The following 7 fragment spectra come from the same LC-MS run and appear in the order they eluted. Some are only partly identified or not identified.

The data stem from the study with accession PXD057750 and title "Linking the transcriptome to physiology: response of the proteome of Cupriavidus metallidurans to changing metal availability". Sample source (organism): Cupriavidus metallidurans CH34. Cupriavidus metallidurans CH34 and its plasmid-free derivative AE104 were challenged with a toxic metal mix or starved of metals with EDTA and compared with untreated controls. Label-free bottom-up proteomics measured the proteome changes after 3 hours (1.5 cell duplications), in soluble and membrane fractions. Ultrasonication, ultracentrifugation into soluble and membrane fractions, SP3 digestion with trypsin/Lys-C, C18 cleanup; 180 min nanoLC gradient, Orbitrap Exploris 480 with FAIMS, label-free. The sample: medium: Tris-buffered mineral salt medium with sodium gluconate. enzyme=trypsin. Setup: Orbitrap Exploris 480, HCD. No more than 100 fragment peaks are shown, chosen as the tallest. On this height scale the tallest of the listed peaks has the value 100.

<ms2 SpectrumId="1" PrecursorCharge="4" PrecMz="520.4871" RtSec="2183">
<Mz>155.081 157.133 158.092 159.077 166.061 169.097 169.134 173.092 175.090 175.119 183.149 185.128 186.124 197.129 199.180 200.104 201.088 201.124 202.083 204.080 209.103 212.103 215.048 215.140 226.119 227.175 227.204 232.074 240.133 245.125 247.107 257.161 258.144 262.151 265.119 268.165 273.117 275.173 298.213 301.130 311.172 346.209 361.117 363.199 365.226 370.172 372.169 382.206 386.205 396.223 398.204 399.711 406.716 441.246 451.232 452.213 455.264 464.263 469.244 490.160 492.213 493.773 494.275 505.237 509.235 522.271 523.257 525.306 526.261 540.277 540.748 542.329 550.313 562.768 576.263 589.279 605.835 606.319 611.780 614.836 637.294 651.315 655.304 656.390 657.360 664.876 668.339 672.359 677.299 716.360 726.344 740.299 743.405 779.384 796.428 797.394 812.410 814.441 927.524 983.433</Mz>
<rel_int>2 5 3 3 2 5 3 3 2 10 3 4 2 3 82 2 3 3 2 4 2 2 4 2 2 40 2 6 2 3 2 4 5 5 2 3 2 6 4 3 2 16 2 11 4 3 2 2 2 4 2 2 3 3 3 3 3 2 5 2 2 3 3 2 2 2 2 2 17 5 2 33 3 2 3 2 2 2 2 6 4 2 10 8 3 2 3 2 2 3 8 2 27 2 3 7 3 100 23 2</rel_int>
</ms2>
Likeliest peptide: AC[+57.0215]EEIHKDPAMAAEYTSR
Confidence: 0.99
Molecular formula: C86H135N25O31S2 | Explained intensity: 16%
Fragment matches: 175.119 [y1], 262.151 [y2], 363.199 [y3], 526.261 [y4], 655.304 [y5], 726.344 [y6], 232.074 [b2], 361.117 [b3], 490.160 [b4], 740.299 [b6], 983.433 [b8], 492.213 [b8²⁺], 540.748 [b9²⁺], 576.263 [b10²⁺], 677.299 [b12²⁺], 158.092 [y1-NH3], 245.125 [y2-NH3], 509.235 [y4-NH3], 637.294 [y5-H2O], 204.080 [a2]

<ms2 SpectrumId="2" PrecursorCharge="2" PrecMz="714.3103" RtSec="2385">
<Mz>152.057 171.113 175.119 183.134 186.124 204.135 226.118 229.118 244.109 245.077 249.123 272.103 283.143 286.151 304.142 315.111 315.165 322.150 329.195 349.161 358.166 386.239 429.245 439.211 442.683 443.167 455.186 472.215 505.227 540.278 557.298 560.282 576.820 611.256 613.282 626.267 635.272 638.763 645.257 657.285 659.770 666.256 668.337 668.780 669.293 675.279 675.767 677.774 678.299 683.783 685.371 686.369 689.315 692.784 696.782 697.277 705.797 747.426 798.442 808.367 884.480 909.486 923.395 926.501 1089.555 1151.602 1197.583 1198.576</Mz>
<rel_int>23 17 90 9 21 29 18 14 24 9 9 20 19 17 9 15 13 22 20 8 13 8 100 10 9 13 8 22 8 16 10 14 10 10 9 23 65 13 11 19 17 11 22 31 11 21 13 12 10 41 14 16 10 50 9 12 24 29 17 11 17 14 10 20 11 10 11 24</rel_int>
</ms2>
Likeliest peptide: LN[+0.9840]EFDTTTDADGK
Confidence: 0.70
Fragment matches: 204.135 [y2], 808.367 [y8], 229.118 [b2], 358.166 [b3], 505.227 [b4], 923.395 [b8], 186.124 [y2-H2O], 689.315 [y7-H2O], 705.797 [precursor-NH3²⁺]

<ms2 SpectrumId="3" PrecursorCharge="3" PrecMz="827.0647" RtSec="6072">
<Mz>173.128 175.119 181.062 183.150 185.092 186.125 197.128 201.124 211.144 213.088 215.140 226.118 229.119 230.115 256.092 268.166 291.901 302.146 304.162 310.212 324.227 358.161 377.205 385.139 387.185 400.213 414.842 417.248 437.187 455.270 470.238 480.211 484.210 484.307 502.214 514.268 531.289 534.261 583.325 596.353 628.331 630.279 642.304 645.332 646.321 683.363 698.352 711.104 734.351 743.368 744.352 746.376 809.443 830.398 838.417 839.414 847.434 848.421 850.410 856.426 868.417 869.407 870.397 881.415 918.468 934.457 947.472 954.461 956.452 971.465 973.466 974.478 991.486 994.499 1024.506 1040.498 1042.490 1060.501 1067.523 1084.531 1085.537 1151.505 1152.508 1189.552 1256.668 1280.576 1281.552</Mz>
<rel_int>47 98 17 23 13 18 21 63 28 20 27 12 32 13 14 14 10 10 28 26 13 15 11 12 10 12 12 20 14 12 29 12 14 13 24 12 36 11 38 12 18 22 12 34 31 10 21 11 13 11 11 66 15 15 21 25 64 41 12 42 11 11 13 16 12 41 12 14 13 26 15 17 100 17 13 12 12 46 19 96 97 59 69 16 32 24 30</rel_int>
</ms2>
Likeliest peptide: IPLMQN[+0.9840]GTIDIEC[+57.0215]GSTTNNLER isolated at M+2
Confidence: 0.90
Molecular formula: C101H169N29O39S2 | Explained intensity: 60%
Fragment matches: 175.119 [y1], 304.162 [y2], 417.248 [y3], 531.289 [y4], 645.332 [y5], 746.376 [y6], 847.434 [y7], 934.457 [y8], 991.486 [y9], 1151.505 [y10], 1280.576 [y11], 211.144 [b2], 324.227 [b3], 455.270 [b4], 583.325 [b5], 698.352 [b6], 856.426 [b8], 1084.531 [b10], 400.213 [y3-NH3], 514.268 [y4-NH3], 830.398 [y7-NH3], 973.466 [y9-H2O], 881.415 [y16-H2O²⁺], 838.417 [b8-H2O], 1067.523 [b10-NH3], 183.150 [a2], 197.128 [int TI-H2O], 201.124 [int ID-CO], 215.140 [int TI], 229.119 [int ID], 358.161 [int DIE], 387.185 [int N[+0.9840]GTI], 839.414 [b8-H2O iso1], 974.478 [y9-H2O iso1], 1085.537 [b10 iso1], 1152.508 [y10 iso1]

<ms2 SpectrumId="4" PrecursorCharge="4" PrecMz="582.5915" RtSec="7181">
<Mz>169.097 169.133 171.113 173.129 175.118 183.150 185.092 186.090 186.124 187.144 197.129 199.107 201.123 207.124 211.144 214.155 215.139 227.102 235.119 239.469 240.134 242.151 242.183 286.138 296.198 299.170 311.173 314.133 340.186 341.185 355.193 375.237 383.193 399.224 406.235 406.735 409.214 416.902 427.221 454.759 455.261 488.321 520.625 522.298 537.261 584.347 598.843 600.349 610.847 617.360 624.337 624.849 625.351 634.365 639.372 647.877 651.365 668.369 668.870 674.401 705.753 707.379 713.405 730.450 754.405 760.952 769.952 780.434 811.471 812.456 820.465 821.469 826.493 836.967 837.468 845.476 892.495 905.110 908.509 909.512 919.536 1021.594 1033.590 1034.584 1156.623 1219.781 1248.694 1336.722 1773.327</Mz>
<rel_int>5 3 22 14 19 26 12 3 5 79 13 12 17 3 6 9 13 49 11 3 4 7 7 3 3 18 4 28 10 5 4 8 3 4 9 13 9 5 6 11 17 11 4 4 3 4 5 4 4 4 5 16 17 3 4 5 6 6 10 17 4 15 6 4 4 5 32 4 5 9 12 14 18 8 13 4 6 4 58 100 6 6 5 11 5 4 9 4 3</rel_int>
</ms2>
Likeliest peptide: GIDLN[-17.0265]LLVVLEALLAERHISR
Confidence: 0.30
Fragment matches: 175.118 [y1], 375.237 [y3], 647.877 [y11²⁺], 1021.594 [y18²⁺], 171.113 [b2], 286.138 [b3], 399.224 [b4], 821.469 [b8], 1033.590 [b19²⁺], 651.365 [y5-NH3]

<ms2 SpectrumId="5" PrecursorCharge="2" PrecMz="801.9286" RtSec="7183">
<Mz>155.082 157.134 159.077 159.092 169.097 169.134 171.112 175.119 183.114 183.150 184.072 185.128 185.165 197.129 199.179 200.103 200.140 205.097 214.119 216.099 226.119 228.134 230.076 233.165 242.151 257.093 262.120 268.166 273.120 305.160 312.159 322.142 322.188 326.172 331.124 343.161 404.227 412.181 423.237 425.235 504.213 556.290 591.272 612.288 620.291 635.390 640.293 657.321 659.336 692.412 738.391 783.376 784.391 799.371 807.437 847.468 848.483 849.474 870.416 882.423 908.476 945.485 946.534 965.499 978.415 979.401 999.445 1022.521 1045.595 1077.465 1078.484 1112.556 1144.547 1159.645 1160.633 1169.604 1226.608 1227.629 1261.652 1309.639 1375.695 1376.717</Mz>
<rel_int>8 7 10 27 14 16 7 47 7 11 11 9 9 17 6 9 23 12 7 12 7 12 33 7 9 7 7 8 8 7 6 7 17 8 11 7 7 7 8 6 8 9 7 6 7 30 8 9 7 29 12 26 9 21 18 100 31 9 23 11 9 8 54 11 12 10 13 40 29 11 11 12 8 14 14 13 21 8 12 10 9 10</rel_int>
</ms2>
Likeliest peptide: GGIN[+0.9840]TNVVPDLVTFR
Confidence: 0.98
Molecular formula: C71H115N19O23 | Explained intensity: 33%
Fragment matches: 175.119 [y1], 322.188 [y2], 423.237 [y3], 635.390 [y5], 847.468 [y7], 946.534 [y8], 1045.595 [y9], 1159.645 [y10], 228.134 [b3], 343.161 [b4], 657.321 [b7], 305.160 [y2-NH3], 640.293 [b7-NH3], 200.140 [a3], 326.172 [int PDL], 331.124 [int N[+0.9840]TN]

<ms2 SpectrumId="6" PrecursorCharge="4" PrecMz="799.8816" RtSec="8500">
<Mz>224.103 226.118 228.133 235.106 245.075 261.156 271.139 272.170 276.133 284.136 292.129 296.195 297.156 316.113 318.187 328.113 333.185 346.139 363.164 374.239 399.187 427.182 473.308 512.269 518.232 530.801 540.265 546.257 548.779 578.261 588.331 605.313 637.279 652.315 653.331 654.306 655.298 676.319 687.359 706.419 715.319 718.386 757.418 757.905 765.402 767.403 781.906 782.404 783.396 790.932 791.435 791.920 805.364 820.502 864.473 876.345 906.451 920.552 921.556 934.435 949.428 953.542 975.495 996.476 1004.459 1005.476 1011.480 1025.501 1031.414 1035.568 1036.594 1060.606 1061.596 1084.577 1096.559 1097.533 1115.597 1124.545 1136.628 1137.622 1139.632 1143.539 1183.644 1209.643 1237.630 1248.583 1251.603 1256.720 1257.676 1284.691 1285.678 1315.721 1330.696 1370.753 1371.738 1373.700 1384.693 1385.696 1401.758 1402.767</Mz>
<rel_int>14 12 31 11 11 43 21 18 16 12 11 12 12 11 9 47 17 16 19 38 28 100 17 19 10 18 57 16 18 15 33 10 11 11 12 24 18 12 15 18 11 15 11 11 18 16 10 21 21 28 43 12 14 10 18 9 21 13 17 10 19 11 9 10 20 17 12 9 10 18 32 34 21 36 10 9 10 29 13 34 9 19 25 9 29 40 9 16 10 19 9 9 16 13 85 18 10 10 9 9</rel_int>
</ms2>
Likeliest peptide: AAQGEVC[+57.0215]QSLVVVDEAYQPFAQESWMPR isolated at M+1
Confidence: 0.70
Fragment matches: 272.170 [y2], 676.319 [y5], 805.364 [y6], 1004.459 [y8], 1248.583 [y10], 271.139 [b3], 1143.539 [b11], 1124.545 [y19-NH3²⁺]

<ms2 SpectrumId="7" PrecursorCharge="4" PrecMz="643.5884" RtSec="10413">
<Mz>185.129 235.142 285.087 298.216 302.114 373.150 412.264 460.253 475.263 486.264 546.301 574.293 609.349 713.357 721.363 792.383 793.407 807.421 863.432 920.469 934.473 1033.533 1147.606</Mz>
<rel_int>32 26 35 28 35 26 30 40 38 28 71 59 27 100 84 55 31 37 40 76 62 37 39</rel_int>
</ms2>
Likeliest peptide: PSLLADDKDLLEDLVAAAFNDAVR
Confidence: 0.90
Molecular formula: C113H183N29O39 | Explained intensity: 44%
Fragment matches: 460.253 [y4], 574.293 [y5], 721.363 [y6], 863.432 [y8], 934.473 [y9], 1033.533 [y10], 713.357 [b13²⁺], 185.129 [int LA]